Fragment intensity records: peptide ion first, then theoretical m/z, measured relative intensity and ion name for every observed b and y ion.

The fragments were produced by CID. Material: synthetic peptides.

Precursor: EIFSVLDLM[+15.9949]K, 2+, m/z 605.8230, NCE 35
m/z 243.134 intensiteit 8 (b2)
m/z 294.148 intensiteit 4 (y2)
m/z 390.202 intensiteit 3 (b3)
m/z 407.232 intensiteit 6 (y3)
m/z 411.225 intensiteit 3 (y7++)
m/z 477.234 intensiteit 3 (b4)
m/z 484.760 intensiteit 29 (y8++)
m/z 522.259 intensiteit 65 (y4)
m/z 541.302 intensiteit 8 (y9++)
m/z 576.303 intensiteit 10 (b5)
m/z 635.343 intensiteit 100 (y5)
m/z 689.387 intensiteit 12 (b6)
m/z 734.412 intensiteit 21 (y6)
m/z 804.414 intensiteit 3 (b7)
m/z 821.444 intensiteit 31 (y7)
m/z 917.498 intensiteit 2 (b8)
m/z 968.512 intensiteit 38 (y8)
m/z 1064.533 intensiteit 4 (b9)

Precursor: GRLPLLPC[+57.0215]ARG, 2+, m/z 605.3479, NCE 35
m/z 214.130 intensiteit 24 (b2)
m/z 232.140 intensiteit 1 (y2)
m/z 280.634 intensiteit 2 (y5++)
m/z 303.178 intensiteit 4 (y3)
m/z 325.721 intensiteit 2 (b6++)
m/z 327.214 intensiteit 12 (b3)
m/z 337.176 intensiteit 2 (y6++)
m/z 393.718 intensiteit 1 (y7++)
m/z 424.267 intensiteit 1 (b4)
m/z 442.245 intensiteit 16 (y8++)
m/z 454.263 intensiteit 2 (b8++)
m/z 463.208 intensiteit 3 (y4)
m/z 489.781 intensiteit 3 (b9++)
m/z 498.787 intensiteit 5 (y9++)
m/z 537.351 intensiteit 13 (b5)
m/z 560.261 intensiteit 100 (y5)
m/z 567.832 intensiteit 53 (b10++)
m/z 576.837 intensiteit 40 (y10++)
m/z 650.435 intensiteit 69 (b6)
m/z 673.345 intensiteit 23 (y6)
m/z 747.488 intensiteit 2 (b7)
m/z 786.429 intensiteit 10 (y7)
m/z 883.482 intensiteit 87 (y8)
m/z 907.518 intensiteit 7 (b8)
m/z 978.555 intensiteit 6 (b9)
m/z 996.566 intensiteit 49 (y9)

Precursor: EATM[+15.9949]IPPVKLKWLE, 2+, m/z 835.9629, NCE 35
m/z 261.145 intensiteit 1 (y2)
m/z 302.135 intensiteit 3 (b3)
m/z 447.224 intensiteit 7 (y3)
m/z 449.170 intensiteit 23 (b4)
m/z 458.287 intensiteit 2 (y7++)
m/z 506.813 intensiteit 2 (y8++)
m/z 548.807 intensiteit 2 (b10++)
m/z 555.340 intensiteit 17 (y9++)
m/z 562.254 intensiteit 18 (b5)
m/z 575.319 intensiteit 8 (y4)
m/z 611.882 intensiteit 4 (y10++)
m/z 612.855 intensiteit 2 (b11++)
m/z 659.307 intensiteit 6 (b6)
m/z 685.399 intensiteit 8 (y11++)
m/z 688.403 intensiteit 11 (y5)
m/z 705.894 intensiteit 37 (b12++)
m/z 735.923 intensiteit 13 (y12++)
m/z 756.360 intensiteit 6 (b7)
m/z 762.436 intensiteit 33 (b13++)
m/z 771.442 intensiteit 30 (y13++)
m/z 816.498 intensiteit 22 (y6)
m/z 855.428 intensiteit 5 (b8)
m/z 915.566 intensiteit 2 (y7)
m/z 983.523 intensiteit 2 (b9)
m/z 1012.619 intensiteit 8 (y8)
m/z 1096.607 intensiteit 10 (b10)
m/z 1109.672 intensiteit 100 (y9)
m/z 1222.756 intensiteit 6 (y10)
m/z 1224.702 intensiteit 20 (b11)
m/z 1369.791 intensiteit 1 (y11)
m/z 1410.781 intensiteit 3 (b12)

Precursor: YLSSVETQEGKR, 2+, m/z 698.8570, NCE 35
m/z 277.155 intensiteit 9 (b2)
m/z 303.214 intensiteit 2 (y2)
m/z 360.235 intensiteit 10 (y3)
m/z 364.187 intensiteit 4 (b3)
m/z 424.217 intensiteit 2 (y7++)
m/z 451.219 intensiteit 1 (b4)
m/z 473.751 intensiteit 4 (y8++)
m/z 489.278 intensiteit 8 (y4)
m/z 517.267 intensiteit 14 (y9++)
m/z 550.287 intensiteit 3 (b5)
m/z 560.783 intensiteit 100 (y10++)
m/z 617.337 intensiteit 27 (y5)
m/z 679.330 intensiteit 2 (b6)
m/z 718.384 intensiteit 29 (y6)
m/z 847.427 intensiteit 65 (y7)
m/z 946.495 intensiteit 18 (y8)
m/z 1033.527 intensiteit 16 (y9)
m/z 1037.479 intensiteit 2 (b9)
m/z 1120.559 intensiteit 47 (y10)
m/z 1222.595 intensiteit 4 (b11)

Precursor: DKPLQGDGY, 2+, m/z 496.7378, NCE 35
m/z 182.081 intensiteit 13 (y1)
m/z 227.637 intensiteit 6 (b4++)
m/z 239.103 intensiteit 11 (y2)
m/z 244.129 intensiteit 21 (b2)
m/z 341.182 intensiteit 1 (b3)
m/z 354.130 intensiteit 2 (y3)
m/z 406.201 intensiteit 8 (b8++)
m/z 411.151 intensiteit 19 (y4)
m/z 439.224 intensiteit 4 (y8++)
m/z 454.266 intensiteit 11 (b4)
m/z 539.210 intensiteit 16 (y5)
m/z 582.325 intensiteit 24 (b5)
m/z 639.346 intensiteit 3 (b6)
m/z 652.294 intensiteit 1 (y6)
m/z 749.346 intensiteit 100 (y7)
m/z 754.373 intensiteit 13 (b7)
m/z 811.394 intensiteit 17 (b8)

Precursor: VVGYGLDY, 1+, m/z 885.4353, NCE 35
m/z 297.108 intensiteit 3 (y2)
m/z 410.192 intensiteit 2 (y3)
m/z 419.229 intensiteit 7 (b4)
m/z 467.214 intensiteit 9 (y4)
m/z 476.250 intensiteit 8 (b5)
m/z 589.334 intensiteit 61 (b6)
m/z 630.277 intensiteit 27 (y5)
m/z 687.298 intensiteit 100 (y6)
m/z 704.361 intensiteit 83 (b7)
m/z 786.367 intensiteit 7 (y7)